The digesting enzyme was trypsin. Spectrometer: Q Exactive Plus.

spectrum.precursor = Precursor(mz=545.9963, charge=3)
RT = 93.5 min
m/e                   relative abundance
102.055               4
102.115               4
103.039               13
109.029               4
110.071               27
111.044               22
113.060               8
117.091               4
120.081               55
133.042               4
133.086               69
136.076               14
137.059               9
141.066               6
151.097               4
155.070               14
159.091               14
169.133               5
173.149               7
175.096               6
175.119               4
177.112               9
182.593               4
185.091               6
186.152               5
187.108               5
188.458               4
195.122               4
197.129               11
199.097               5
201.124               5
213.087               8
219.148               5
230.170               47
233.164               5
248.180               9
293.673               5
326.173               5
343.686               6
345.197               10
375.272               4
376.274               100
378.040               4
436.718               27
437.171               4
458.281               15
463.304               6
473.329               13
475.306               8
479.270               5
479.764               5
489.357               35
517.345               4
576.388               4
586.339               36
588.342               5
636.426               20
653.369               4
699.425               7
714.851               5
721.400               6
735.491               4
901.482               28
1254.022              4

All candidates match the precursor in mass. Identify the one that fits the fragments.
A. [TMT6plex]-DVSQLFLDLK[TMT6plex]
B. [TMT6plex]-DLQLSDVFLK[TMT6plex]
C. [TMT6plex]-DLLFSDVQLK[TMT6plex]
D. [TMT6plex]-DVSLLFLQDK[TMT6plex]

[TMT6plex]-DLQLSDVFLK[TMT6plex] (B).

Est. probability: 99%
Fragment ions:
376.274 → y1
489.357 → y2
636.426 → y3
735.491 → y4
345.197 → b1
458.281 → b2
586.339 → b3
699.425 → b4
901.482 → b6
120.081 → F immonium
230.170 → tag ion